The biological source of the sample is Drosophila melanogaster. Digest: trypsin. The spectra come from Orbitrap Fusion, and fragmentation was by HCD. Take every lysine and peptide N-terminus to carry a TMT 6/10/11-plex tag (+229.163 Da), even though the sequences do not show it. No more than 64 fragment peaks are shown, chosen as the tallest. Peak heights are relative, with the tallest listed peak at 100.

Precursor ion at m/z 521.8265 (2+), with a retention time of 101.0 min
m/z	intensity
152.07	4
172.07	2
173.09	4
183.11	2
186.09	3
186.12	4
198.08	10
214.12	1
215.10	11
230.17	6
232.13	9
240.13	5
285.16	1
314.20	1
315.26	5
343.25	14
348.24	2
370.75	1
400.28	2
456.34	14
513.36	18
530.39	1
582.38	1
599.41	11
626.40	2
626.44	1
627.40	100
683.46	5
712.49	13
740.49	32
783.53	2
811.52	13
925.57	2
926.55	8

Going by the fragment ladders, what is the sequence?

The precursor appears at m/z 521.8265 with charge 2+; its neutral mass is 1041.638 Da.

b-ion ladder, read starting at the N-terminus, from a single proton (1.007):
b1 343.25: +342.24 = L/I with the terminal +229.16
b2 456.34: +113.09 = L/I
b3 513.36: +57.02 = G
b4 627.40: +114.04 = N
b5 740.49: +113.09 = L/I
b6 811.52: +71.03 = A
b7 925.57: +114.05 = N
MH+ less water exceeds the last b ion by 99.07, corresponding to V

The assignment is ILGNLANV, and calculation gives its mass as 1041.639 Da. These steps cannot tell L from I.

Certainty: high
Explained peaks:
  172.07 int(GN)
  186.09 int(AN)
  214.12 y2-H2O
  215.10 y2-NH3
  230.17 tag ion
  232.13 y2
  285.16 y3-H2O
  315.26 a1
  343.25 b1
  456.34 b2
  513.36 b3
  599.41 a4
  627.40 b4
  712.49 a5
  740.49 b5
  783.53 a6
  811.52 b6
  925.57 b7